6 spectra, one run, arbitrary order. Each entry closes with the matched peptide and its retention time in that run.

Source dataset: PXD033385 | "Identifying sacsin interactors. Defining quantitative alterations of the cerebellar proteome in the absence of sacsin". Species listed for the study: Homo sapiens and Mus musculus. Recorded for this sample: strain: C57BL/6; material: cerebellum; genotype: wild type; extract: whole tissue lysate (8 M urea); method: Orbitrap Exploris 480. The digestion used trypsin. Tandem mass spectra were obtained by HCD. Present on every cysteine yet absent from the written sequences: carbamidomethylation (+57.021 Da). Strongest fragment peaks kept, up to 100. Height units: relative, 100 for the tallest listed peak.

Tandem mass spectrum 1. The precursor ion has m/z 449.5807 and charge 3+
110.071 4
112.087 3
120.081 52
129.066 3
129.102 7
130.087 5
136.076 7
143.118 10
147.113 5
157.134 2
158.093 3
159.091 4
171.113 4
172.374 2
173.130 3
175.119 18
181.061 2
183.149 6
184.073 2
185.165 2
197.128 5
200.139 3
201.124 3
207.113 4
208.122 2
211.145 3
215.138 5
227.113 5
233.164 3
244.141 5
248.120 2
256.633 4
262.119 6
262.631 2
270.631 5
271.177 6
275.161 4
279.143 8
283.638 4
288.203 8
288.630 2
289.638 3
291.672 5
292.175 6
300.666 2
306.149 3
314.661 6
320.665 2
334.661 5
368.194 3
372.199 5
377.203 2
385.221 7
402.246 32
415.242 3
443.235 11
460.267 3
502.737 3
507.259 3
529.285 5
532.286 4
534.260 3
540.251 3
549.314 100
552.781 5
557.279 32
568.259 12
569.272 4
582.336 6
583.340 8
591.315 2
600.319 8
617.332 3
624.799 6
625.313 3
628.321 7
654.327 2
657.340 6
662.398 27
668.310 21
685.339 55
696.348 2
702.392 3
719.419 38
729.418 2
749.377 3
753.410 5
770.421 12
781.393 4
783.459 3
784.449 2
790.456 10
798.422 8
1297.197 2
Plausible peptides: {"SRQANAGLFNLR": "high, 99%"}
Peak labels: imm. R-NH3 = 112.087, imm. F = 120.081, internal AG = 129.066, internal GL-CO = 143.118, y_1-NH3 = 158.093, internal GL = 171.113, y_1 = 175.119, b_2-NH3 = 227.113, b_2 = 244.141, internal FN = 262.119, b_5-NH3^2 = 270.631, y_2-NH3 = 271.177, y_4^2 = 275.161, b_5^2 = 279.143, y_2 = 288.203, b_6-NH3^2 = 306.149, b_6^2 = 314.661, b_7-NH3^2 = 334.661, b_3 = 372.199, y_3-NH3 = 385.221, y_3 = 402.246, a_4 = 415.242, b_4 = 443.235, a_5 = 529.285, y_4-NH3 = 532.286, b_5-NH3 = 540.251, y_4 = 549.314, b_5 = 557.279, a_6 = 600.319, b_6 = 628.321, a_7 = 657.340, y_5 = 662.398, b_7-NH3 = 668.310, b_7 = 685.339, y_6-NH3 = 702.392, y_6 = 719.419, a_8 = 770.421, b_8-NH3 = 781.393, y_7 = 790.456, b_8 = 798.422
Recorded at 36.0 min

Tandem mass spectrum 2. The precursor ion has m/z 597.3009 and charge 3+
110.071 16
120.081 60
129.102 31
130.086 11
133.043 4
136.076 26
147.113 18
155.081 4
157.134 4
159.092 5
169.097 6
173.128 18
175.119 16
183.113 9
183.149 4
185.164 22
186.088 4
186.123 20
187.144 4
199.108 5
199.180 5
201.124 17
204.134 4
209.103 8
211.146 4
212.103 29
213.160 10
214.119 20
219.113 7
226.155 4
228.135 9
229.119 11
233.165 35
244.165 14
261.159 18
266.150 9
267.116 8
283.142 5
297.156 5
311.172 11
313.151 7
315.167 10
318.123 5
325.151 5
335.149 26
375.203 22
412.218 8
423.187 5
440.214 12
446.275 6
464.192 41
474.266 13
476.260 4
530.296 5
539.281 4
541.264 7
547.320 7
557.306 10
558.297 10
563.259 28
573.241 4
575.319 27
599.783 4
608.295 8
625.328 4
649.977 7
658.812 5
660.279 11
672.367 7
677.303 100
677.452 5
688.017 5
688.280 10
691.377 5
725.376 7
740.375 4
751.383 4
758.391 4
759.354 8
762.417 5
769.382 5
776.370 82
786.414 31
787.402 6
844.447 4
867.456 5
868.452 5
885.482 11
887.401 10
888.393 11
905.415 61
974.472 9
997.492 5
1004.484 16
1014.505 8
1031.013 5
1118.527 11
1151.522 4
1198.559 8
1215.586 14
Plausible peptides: {"FLNVTPNVEVNVECR": "high, 99%"}
Peak labels: imm. F = 120.081, imm. C(cam) = 133.043, internal VT-CO = 173.128, y_1 = 175.119, internal VT-H2O = 183.113, internal NV-CO = 186.123, internal TP = 199.108, internal VT = 201.124, internal PN = 212.103, internal NV = 214.119, internal LN = 228.135, internal VE = 229.119, a_2 = 233.165, b_2 = 261.159, internal NVT-H2O = 297.156, internal PNV = 311.172, internal TPN = 313.151, internal NVT = 315.167, y_2-NH3 = 318.123, y_2 = 335.149, b_3 = 375.203, internal NVTP = 412.218, internal PNVE = 440.214, a_4 = 446.275, y_3 = 464.192, b_4 = 474.266, internal PNVEV = 539.281, a_5 = 547.320, b_5-H2O = 557.306, b_5-NH3 = 558.297, y_4 = 563.259, b_5 = 575.319, y_10-NH3^2 = 599.783, y_10^2 = 608.295, y_11^2 = 658.812, y_5-NH3 = 660.279, b_6 = 672.367, y_5 = 677.303, b_7-NH3 = 769.382, y_6 = 776.370, b_7 = 786.414, b_8-NH3 = 868.452, b_8 = 885.482, y_7-H2O = 887.401, y_7-NH3 = 888.393, y_7 = 905.415, b_9-NH3 = 997.492, y_8 = 1004.484, y_9 = 1118.527, y_10-NH3 = 1198.559, y_10 = 1215.586
Recorded at 54.7 min

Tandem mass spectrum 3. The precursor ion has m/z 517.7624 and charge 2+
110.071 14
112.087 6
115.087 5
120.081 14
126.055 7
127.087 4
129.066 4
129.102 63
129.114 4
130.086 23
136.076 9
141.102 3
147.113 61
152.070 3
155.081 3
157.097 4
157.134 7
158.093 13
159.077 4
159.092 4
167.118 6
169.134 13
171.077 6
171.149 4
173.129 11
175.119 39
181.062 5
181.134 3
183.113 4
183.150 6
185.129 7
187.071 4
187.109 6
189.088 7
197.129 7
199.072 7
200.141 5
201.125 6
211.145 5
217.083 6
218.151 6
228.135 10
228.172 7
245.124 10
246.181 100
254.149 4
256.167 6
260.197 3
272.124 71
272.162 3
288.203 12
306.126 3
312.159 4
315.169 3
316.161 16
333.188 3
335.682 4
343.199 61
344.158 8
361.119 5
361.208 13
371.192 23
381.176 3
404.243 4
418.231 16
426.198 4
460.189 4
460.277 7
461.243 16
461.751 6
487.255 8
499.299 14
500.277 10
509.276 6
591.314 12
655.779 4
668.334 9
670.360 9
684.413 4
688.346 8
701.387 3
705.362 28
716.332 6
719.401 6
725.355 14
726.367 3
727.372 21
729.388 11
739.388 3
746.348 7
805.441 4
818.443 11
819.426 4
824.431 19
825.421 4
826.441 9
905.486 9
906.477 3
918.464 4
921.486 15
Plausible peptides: {"ESLNMDVVK": "high, 98%"}
Peak labels: y_1-H2O = 129.102, y_1-NH3 = 130.086, y_1 = 147.113, a_2 = 189.088, b_2-H2O = 199.072, b_2 = 217.083, y_2-H2O = 228.172, y_2 = 246.181, b_3-H2O = 312.159, internal NMD = 361.119, b_4-H2O = 426.198, internal NMDV = 460.189, y_4 = 460.277, y_5 = 591.314, y_6 = 705.362, y_7 = 818.443, y_8 = 905.486
Recorded at 35.4 min

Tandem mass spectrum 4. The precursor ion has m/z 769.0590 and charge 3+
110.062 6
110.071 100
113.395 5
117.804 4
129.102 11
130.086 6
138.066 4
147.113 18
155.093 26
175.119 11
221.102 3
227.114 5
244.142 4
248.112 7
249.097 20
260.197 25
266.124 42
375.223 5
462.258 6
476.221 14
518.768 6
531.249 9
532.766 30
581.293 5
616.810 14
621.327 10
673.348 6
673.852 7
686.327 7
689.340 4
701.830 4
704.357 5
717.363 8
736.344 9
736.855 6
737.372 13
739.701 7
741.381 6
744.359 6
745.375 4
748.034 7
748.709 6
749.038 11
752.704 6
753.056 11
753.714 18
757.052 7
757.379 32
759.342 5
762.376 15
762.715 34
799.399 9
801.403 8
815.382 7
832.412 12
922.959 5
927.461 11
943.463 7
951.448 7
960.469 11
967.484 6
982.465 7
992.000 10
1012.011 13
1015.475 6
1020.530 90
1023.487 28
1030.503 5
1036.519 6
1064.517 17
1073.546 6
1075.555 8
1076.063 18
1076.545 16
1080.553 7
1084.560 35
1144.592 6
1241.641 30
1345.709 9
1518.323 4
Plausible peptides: {"HQGGASRQELPALQQNQSDLK": "high, 99%"}
Peak labels: imm. H = 110.071, y_1-H2O = 129.102, y_1-NH3 = 130.086, y_1 = 147.113, internal SR = 244.142, b_2-H2O = 248.112, b_2-NH3 = 249.097, y_2 = 260.197, b_2 = 266.124, y_3 = 375.223, y_4 = 462.258, b_9^2 = 476.221, b_10^2 = 532.766, b_11^2 = 581.293, b_12^2 = 616.810, y_11^2 = 621.327, b_13^2 = 673.348, b_13^2 iso1 = 673.852, y_6 = 704.357, b_14^2 = 737.372, b_15^2 = 801.403, y_7-NH3 = 815.382, y_7 = 832.412, y_8-NH3 = 943.463, b_9 = 951.448, y_8 = 960.469, y_18^2 = 992.000, y_19-NH3^2 = 1012.011, y_19^2 = 1020.530, b_19^2 = 1023.487, a_10 = 1036.519, b_10 = 1064.517, y_9 = 1073.546, y_20-H2O^2 = 1075.555, y_20-NH3^2 = 1076.063, y_20^2 = 1084.560, y_10 = 1144.592, y_11 = 1241.641, b_13 = 1345.709
Recorded at 27.4 min

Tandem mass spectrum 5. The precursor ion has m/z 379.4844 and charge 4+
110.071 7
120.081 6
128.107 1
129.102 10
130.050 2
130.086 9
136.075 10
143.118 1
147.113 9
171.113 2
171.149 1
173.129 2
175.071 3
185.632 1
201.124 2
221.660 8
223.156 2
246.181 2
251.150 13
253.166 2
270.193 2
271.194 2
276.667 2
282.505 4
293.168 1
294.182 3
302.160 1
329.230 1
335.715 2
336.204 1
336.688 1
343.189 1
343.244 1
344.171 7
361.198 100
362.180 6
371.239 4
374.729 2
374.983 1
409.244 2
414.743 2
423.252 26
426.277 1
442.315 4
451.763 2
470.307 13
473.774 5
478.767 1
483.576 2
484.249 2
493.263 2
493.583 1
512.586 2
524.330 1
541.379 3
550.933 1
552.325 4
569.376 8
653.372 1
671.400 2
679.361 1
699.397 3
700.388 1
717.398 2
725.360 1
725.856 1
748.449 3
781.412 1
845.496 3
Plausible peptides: {"LRTVVTPARVQFK": "high, 99%"}
Peak labels: imm. F = 120.081, y_1-H2O = 129.102, y_1-NH3 = 130.086, y_1 = 147.113, b_2-NH3 = 253.166, b_2 = 270.193, y_7^3 = 282.505, y_2 = 294.182, b_6^2 = 335.715, a_3 = 343.244, b_3 = 371.239, y_6^2 = 374.729, precursor-H2O^4 = 374.983, y_7-NH3^2 = 414.743, y_7^2 = 423.252, a_4 = 442.315, b_4 = 470.307, y_8^2 = 473.774, a_5 = 541.379, internal PARVQ = 552.325, b_5 = 569.376, internal PARVQF = 699.397, y_6 = 748.449, y_7 = 845.496
Recorded at 30.1 min

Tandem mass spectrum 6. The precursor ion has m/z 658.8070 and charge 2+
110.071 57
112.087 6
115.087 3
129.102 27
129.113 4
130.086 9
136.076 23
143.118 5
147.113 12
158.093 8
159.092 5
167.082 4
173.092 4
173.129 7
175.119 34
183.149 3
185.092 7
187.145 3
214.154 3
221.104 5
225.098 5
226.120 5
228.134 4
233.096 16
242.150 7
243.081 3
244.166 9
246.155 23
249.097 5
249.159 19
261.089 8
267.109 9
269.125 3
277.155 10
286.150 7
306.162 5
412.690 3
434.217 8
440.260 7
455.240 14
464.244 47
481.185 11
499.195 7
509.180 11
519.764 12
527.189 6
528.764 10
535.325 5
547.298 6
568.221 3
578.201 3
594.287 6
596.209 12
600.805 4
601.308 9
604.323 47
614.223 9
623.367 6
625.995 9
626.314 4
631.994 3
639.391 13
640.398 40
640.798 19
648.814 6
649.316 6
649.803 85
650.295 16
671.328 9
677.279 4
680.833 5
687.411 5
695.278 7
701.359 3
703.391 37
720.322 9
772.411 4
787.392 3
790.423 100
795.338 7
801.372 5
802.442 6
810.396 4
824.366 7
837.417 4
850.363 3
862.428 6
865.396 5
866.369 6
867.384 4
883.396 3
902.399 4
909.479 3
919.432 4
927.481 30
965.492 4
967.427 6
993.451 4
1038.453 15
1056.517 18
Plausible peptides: {"EMEHSVGIQMR": "high, 99%"}
Peak labels: imm. H = 110.071, imm. R-NH3 = 112.087, imm. R = 129.113, y_1-NH3 = 158.093, y_1 = 175.119, internal IQ-CO = 214.154, internal HS = 225.098, a_2 = 233.096, internal IQ = 242.150, b_2-H2O = 243.081, internal EH-H2O = 249.097, b_2 = 261.089, internal EH = 267.109, y_2 = 306.162, y_3 = 434.217, y_8-H2O^2 = 455.240, y_8^2 = 464.244, a_4 = 499.195, b_4-H2O = 509.180, y_9-H2O^2 = 519.764, b_4 = 527.189, y_9^2 = 528.764, y_4 = 547.298, y_10^2 = 594.287, b_5-H2O = 596.209, y_5 = 604.323, b_5 = 614.223, precursor-H2O^2 = 649.803, precursor-NH3^2 = 650.295, b_6-H2O = 695.278, y_6 = 703.391, y_7-H2O = 772.411, y_7 = 790.423, b_8 = 883.396, y_8 = 927.481, b_9-H2O = 993.451, y_9 = 1056.517
Recorded at 26.8 min